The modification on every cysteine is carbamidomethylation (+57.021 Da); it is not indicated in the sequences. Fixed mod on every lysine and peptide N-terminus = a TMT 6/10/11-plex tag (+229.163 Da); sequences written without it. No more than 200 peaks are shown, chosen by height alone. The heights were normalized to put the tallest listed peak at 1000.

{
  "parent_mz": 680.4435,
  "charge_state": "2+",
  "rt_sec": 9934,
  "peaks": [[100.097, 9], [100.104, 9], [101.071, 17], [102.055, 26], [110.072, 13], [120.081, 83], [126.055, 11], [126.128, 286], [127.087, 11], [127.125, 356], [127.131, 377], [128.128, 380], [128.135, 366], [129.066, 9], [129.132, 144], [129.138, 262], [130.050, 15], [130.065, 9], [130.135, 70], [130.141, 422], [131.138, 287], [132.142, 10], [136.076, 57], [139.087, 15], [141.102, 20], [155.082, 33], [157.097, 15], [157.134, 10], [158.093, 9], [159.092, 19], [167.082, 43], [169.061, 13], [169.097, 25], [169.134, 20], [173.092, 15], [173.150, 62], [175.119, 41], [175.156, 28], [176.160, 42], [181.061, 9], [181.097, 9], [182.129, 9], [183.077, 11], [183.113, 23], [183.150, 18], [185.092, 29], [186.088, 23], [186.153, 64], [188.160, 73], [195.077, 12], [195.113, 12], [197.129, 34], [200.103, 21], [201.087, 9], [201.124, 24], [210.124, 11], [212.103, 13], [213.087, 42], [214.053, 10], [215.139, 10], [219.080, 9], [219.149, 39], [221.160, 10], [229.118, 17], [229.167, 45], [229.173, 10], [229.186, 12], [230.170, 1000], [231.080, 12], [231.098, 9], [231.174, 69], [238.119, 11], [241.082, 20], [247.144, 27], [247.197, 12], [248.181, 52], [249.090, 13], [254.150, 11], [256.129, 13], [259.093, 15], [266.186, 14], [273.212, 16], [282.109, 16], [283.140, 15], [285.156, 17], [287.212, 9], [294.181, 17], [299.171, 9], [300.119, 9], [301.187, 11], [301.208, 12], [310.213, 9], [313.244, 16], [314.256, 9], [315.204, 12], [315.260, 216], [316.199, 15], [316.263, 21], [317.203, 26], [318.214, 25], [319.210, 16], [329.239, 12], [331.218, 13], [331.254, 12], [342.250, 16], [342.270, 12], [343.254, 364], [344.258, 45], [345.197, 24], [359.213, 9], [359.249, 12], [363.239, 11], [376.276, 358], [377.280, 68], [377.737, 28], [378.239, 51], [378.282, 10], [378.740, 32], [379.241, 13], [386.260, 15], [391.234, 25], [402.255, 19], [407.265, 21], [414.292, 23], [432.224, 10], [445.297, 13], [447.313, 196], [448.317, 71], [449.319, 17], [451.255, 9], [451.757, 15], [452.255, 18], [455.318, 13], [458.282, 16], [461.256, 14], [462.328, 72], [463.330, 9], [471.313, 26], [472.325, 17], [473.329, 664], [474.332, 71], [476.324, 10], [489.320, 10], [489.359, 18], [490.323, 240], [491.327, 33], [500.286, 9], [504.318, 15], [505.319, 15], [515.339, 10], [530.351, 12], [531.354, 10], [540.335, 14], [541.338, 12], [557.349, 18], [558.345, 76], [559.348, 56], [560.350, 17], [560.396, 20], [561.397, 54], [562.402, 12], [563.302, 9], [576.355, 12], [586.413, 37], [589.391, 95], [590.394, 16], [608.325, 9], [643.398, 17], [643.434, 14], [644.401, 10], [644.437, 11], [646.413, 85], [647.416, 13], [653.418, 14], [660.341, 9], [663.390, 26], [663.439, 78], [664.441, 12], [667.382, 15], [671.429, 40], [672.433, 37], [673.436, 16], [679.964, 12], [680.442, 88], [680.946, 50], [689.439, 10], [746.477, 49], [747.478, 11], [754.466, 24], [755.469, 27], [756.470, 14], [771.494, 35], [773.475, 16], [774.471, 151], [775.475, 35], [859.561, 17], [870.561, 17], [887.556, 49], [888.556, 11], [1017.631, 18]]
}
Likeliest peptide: LFVGQIPK
Certainty: high
Chemical formula: C60[13C]8H112N12[15N]2O14 | Monoisotopic mass: 1358.8692 Da | Mass error: +2.4 ppm | Matched intensity: 71% | Bonds covered: 7 of 7 | Measured neutral mass: 1358.872 Da
Explained peaks: 230.170 = intact tag; 473.329 = y2; 130.141 = reporter; 128.128 = reporter; 127.131 = reporter; 128.135 = reporter; 343.254 = b1; 376.276 = y1; 127.125 = reporter; 131.138 = reporter; 126.128 = reporter; 129.138 = reporter; 490.323 = b2; 315.260 = a1; 774.471 = b5; 129.132 = reporter; 589.391 = b3; 680.442 = parent^2; 646.413 = b4; 120.081 = imm. F; 462.328 = a2; 474.332 = y2 13C; 130.135 = reporter; 231.174 = intact tag 13C; 377.280 = y1 13C; 561.397 = a3; 680.946 = parent^2 13C; 746.477 = a5; 887.556 = b6; 344.258 = b1 13C; 219.149 = int FV-28; 586.413 = y3; 771.494 = y5; 775.475 = b5 13C; 491.327 = b2 13C; 377.737 = y5-17^2; 247.144 = int FV; 754.466 = y5-17; 186.088 = int GQ; 316.263 = a1 13C; 1017.631 = y7; 859.561 = a6; 870.561 = y6; 101.071 = imm. Q; 285.156 = int VGQ; 590.394 = b3 13C; 157.097 = int VG; 647.416 = b4 13C; 455.318 = y2-18; 359.249 = y1-17; 562.402 = a3 13C; 747.478 = a5 13C; 888.556 = b6 13C; 132.142 = reporter 13C; 378.282 = y1 13C2; 432.224 = int FVGQ; 463.330 = a2 13C; 299.171 = int GQI; 158.093 = int GQ-28

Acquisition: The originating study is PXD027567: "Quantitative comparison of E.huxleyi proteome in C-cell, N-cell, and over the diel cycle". The sample was obtained from Emiliania huxleyi. The digesting enzyme was trypsin. Measured on Q Exactive HF (HCD).